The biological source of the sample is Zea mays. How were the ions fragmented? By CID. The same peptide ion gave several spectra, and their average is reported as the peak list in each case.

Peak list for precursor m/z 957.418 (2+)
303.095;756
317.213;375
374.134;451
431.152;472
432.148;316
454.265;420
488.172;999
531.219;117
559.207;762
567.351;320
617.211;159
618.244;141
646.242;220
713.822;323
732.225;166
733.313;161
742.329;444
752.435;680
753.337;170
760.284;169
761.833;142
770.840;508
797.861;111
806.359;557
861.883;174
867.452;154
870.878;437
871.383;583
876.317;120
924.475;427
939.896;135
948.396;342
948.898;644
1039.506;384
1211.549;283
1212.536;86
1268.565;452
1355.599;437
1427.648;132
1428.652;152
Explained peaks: 317.21 y3 +GLK, 454.27 y4 +H, 567.35 y5 +L, 752.44 y7 +GQ, 867.45 y8 +D, 924.48 y9 +G, 1039.51 y10 +D, 1211.55 y12 +GD, 1268.57 y13 +G, 1355.60 y14 +S, 713.82 y15 2+ +A, 742.33 y16 2+ +G, 770.84 y17 2+ +G, 806.36 y18 2+ +A, 870.88 y19 2+ +E, 303.10 b2 +(+42.01)-ME, 374.13 b3 +A, 431.15 b4 +G, 488.17 b5 +G, 559.21 b6 +A, 646.24 b7 +S, 760.28 b9 +GG, 761.83 y17-H2O 2+, 861.88 y19-H2O 2+, 531.22 a6, 618.24 a7, 948.40 p-H2O 2+, 948.90 p-NH3 2+, 871.38 y19 2+ 13C, 1212.54 y12 13C
Rank 1: (+42.01)-MEAGGASGGDDGDGQLHGLK, secure
PTMs: acetylation on the N-terminus; Calculated monoisotopic mass: 1912.8221 Da; Share of listed intensity explained: 88%; Order not fixed by the main ion series: G14-Q15, G18-K20